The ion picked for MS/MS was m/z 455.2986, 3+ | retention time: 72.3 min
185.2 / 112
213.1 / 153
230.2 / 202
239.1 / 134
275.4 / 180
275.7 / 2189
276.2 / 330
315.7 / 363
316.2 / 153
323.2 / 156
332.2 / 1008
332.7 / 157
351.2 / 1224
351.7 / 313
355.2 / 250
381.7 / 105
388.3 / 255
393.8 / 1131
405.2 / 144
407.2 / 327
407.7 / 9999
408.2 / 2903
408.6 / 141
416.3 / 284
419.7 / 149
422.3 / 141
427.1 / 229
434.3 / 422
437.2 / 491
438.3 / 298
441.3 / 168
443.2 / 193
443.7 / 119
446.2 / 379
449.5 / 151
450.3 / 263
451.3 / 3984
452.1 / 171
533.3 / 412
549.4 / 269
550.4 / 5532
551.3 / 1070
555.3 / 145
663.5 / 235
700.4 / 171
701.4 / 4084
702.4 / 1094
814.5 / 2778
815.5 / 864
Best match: [+304.2071]-DLPALVK[+304.2071]
Assignment confidence: medium, 80%
Lower-ranked matches: [+304.2071]-DIPAIVK[+304.2071] [very low, 20%]
The sequence fits with Ile and with Leu.
Precursor neutral mass: 1362.874 Da
Ions assigned for the first candidate: 275.7 -> y2^2 | 332.2 -> y3^2 | 351.2 -> b4^2 | 407.7 -> b5^2 | 416.3 -> y5^2 | 434.3 -> y1-17 | 451.3 -> y1 | 452.1 -> y1+i | 533.3 -> b2 | 550.4 -> y2 | 551.3 -> y2+i | 663.5 -> y3 | 701.4 -> b4 | 702.4 -> b4+i | 814.5 -> b5 | 815.5 -> b5+i

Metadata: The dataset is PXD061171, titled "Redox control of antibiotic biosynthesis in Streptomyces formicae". The specimen is from Streptomyces formicae. The protease used was trypsin. Spectra were recorded on Orbitrap Eclipse using CID fragmentation. Fragment tolerance: 0.5 m/z.